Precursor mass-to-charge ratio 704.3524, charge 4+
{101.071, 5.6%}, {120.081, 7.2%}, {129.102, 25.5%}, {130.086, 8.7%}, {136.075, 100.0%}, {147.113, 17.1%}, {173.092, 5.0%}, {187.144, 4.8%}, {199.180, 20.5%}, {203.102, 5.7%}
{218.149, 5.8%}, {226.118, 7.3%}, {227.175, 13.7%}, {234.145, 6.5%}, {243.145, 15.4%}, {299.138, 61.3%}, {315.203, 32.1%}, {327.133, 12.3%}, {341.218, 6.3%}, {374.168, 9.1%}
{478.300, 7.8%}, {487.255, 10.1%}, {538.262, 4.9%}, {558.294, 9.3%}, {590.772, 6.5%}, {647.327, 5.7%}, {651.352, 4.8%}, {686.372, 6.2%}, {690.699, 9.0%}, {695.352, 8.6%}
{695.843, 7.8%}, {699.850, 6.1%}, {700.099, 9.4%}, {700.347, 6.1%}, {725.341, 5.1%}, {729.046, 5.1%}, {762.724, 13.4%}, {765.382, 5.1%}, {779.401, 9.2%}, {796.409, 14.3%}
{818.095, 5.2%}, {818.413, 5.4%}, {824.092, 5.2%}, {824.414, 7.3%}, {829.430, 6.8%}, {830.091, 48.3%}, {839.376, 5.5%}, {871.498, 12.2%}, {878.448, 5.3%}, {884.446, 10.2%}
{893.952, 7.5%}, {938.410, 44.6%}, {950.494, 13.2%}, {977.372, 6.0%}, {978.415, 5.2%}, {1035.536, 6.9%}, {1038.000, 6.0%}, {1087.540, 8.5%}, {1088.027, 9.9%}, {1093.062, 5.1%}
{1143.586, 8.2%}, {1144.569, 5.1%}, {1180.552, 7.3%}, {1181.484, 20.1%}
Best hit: YYTTTDGILEKENPEDREFVVPAK, probability 0.99
Modified residues: none; Molecular formula: C126H192N30O43; Error: +1.6 ppm; Bond coverage: 13 of 23; Order not shown by the fragments: G7-I8, E12-V21
Explained peaks: 147.113 y(1)+; 218.149 y(2)+; 315.203 y(3)+; 765.382 y(13)++; 829.430 y(14)++; 893.952 y(15)++; 950.494 y(16)++; 1035.536 y(18)++; 690.699 y(18)+++; 1093.062 y(19)++; 729.046 y(19)+++; 1143.586 y(20)++; 762.724 y(20)+++; 796.409 y(21)+++; 830.091 y(22)+++; 884.446 y(23)+++; 327.133 b(2)+; 129.102 y(1)-H2O+; 130.086 y(1)-NH3+; 299.138 a(2)+; 699.850 prec-H2O++++; 700.099 prec-NH3++++; 199.180 int. IL-CO; 203.102 int. TT; 227.175 int. IL; 120.081 Imm-F; 136.075 Imm-Y; 700.347 prec-NH3++++ iso1

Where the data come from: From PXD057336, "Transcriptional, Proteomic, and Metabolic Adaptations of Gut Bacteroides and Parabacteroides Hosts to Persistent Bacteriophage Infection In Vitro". For digestion, trypsin was used. Instrument = Orbitrap Exploris 480; fragmentation = HCD.